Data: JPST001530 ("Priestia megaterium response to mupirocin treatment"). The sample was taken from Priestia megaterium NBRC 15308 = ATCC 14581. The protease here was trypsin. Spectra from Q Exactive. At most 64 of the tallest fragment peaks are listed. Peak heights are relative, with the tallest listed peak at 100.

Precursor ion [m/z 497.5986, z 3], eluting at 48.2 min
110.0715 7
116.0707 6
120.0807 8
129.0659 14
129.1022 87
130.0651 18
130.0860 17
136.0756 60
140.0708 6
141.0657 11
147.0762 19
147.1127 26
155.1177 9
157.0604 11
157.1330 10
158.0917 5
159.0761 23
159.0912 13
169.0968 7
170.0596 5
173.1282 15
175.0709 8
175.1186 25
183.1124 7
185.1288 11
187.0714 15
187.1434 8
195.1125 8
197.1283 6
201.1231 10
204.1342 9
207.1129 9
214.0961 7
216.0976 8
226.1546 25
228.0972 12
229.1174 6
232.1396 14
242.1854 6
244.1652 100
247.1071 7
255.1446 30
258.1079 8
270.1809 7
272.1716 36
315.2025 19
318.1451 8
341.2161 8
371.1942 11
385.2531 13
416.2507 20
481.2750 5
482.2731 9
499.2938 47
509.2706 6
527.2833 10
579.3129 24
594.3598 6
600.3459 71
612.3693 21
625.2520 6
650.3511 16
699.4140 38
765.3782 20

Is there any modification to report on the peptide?
None.

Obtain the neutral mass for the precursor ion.
The expression (m/z − 1.00728) × 3 evaluates to 1489.774 Da.

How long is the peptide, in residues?
A total of 15 residues.

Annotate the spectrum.
147.08 [a2] | 157.06 [b2-18] | 158.09 [y1-17] | 175.07 [b2] | 175.12 [y1] | 228.10 [b3-18] | 255.14 [y2-17] | 272.17 [y2] | 385.25 [y3] | 482.27 [y4-17] | 499.29 [y4] | 600.35 [y5] | 650.35 [y13-17^2] | 699.41 [y6]

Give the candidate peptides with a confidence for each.
SSASTSASIVTNLPR, very strong
Apparently also in the isolation window: IKLAGEIDAYTAPK (3+), giving 147.11 [y1] | 242.19 [b2] | 244.17 [y2] | 315.20 [y3] | 416.25 [y4] | 579.31 [y5] | 612.37 [b6] | 765.38 [y7]